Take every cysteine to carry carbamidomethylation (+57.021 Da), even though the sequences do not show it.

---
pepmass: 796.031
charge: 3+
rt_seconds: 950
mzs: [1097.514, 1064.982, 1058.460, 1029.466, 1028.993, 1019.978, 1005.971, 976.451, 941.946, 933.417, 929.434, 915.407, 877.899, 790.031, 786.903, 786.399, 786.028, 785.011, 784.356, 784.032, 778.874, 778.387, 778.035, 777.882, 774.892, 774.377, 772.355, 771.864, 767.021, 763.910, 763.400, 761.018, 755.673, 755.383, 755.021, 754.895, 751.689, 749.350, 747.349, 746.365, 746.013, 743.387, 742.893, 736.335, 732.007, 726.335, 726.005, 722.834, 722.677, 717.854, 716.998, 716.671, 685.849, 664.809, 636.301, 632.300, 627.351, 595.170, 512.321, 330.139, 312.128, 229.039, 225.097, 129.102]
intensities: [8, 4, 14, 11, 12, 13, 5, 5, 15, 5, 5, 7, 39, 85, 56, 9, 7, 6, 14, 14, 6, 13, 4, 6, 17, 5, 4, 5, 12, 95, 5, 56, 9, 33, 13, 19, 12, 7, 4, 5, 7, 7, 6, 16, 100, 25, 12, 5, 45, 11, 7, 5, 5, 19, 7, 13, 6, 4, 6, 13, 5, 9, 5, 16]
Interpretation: KAEGEREEEGRAEAPDKSSHSS
Confidence: 90%
Modifications: none
Chemical formula: C94H152N32O41
Theoretical neutral mass: 2385.0793 Da
Cleavages seen: 10 of 21
Residues whose order the peaks leave open: K1-E3, G4-E8, G10-R11, A12-E13, P15-D16
Fragment assignments: 790.031: prec-H2O^3; 877.899: b16^2; 664.809: y13^2; 736.335: b13^2; 941.946: b17^2; 1058.460: b9; 330.139: y3; 632.300: y6; 1019.978: b19-H2O^2; 1028.993: b19^2; 1029.466: y19^2; 1097.514: b20^2; 636.301: b11^2; 915.407: y9; 312.128: y3-H2O; 771.864: b14^2; 976.451: b18-H2O^2; 933.417: b17-NH3^2; 929.434: b8

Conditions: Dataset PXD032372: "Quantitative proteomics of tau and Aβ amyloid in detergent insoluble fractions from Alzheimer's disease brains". This one is from Homo sapiens. Experimental condition: material: frontal cortex; clinical group: Alzheimer's disease. Proteolytic enzyme: Lys-N. Tandem mass spectra were obtained on Orbitrap Eclipse by means of HCD fragmentation.